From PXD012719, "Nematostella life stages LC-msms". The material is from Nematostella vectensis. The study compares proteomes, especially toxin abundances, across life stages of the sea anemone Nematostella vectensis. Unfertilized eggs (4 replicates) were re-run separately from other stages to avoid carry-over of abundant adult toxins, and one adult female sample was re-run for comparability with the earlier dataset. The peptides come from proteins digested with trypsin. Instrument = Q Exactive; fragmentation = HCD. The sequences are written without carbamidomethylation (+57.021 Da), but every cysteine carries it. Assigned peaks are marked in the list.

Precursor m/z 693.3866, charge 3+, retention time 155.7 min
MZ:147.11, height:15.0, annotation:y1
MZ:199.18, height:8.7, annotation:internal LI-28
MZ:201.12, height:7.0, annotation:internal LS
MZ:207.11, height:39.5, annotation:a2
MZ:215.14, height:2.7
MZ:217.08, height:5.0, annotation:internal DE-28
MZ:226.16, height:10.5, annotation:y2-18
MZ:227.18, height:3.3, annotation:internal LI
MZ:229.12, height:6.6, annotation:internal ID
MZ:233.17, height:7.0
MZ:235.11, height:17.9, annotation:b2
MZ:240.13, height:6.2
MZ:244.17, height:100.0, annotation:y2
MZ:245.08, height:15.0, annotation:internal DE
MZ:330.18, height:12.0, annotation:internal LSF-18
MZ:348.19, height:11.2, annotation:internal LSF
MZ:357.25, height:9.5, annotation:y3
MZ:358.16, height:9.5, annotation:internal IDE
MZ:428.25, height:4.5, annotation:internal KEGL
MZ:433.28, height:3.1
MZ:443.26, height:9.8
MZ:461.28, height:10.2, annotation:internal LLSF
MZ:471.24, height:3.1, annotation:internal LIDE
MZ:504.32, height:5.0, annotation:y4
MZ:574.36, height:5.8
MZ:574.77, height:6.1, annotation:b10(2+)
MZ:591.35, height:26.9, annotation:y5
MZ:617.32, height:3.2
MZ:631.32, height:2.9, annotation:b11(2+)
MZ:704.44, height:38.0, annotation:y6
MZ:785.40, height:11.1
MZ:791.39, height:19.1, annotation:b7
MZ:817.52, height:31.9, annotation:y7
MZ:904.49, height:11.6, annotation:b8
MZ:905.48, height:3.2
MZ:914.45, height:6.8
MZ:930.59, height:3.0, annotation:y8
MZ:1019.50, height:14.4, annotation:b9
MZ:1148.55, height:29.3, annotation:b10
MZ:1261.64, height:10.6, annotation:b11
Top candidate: SFEKEGLIDEILLSFIPK (confidence 99%)
Modified residues: none; Mass error: +1.6 ppm; Matched intensity: 89%; Backbone bonds with an ion: 12 of 17; Protein's organism: Nematostella vectensis; Measured neutral mass: 2077.138 Da